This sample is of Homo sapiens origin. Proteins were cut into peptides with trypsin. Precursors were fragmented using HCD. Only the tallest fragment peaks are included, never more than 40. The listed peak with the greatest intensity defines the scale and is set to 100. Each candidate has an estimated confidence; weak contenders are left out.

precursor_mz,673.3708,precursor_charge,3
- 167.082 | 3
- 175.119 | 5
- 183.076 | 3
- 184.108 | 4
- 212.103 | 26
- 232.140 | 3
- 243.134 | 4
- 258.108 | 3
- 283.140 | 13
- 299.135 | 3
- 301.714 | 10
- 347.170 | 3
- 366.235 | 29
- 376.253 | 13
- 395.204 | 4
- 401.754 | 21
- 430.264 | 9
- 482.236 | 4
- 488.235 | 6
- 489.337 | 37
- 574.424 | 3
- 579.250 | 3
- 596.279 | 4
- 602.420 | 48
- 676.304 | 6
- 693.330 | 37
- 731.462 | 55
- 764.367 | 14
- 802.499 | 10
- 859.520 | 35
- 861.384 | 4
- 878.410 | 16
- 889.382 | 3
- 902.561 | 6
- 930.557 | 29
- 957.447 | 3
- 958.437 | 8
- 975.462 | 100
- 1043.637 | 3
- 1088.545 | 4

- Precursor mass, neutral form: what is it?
  First m/z − 1.00728, then × 3: 2017.091 Da.

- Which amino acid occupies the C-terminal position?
  The residue is arginine (R).

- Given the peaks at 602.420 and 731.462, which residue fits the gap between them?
  The match is glutamate (E): gap 129.042, residue mass 129.043.

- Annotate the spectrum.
  y1 +R 175.119 | y2 +G 232.140 | y3 +Y 395.204 | y4 +S 482.236 | y5 +N 596.279 | y6 +P 693.330 | y6 2+ 347.170 | y7 +A 764.367 | y8 +N 878.410 | y9 +P 975.462 | y9 2+ 488.235 | y10 +L 1088.545 | b1 +(+304.21)-A 376.253 | b2 +L 489.337 | b3 +L 602.420 | b4 +E 731.462 | b5 +A 802.499 | b6 +G 859.520 | b7 +A 930.557 | b8 +L 1043.637 | y5-NH3 579.250 | y6-NH3 676.304 | y8-NH3 861.384 | y9-H2O 957.447 | y9-NH3 958.437 | a3 574.424 | a7 902.561 | int(PN-CO) 184.108 | int(PN) 212.103 | int(LE) 243.134 | int(EAG) 258.108 | int(PNA) 283.140 | int(PNS) 299.135

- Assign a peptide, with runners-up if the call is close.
  (+304.21)-ALLEAGALPNAPNSYGR (prob. 99%)

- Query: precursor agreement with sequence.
  With a calculated m/z of 673.3712, the error comes to -0.6 ppm.

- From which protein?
  Cyclin-dependent kinase inhibitor 2A (CDKN2A, P42771), residues 30 to 46.

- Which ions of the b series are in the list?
  b1, b2, b3, b4, b5, b6, b7 and b8.

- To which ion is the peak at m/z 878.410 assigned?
  The annotation at m/z 878.410 is y8, which stands for the last 8 residues (NAPNSYGR), charge 1+.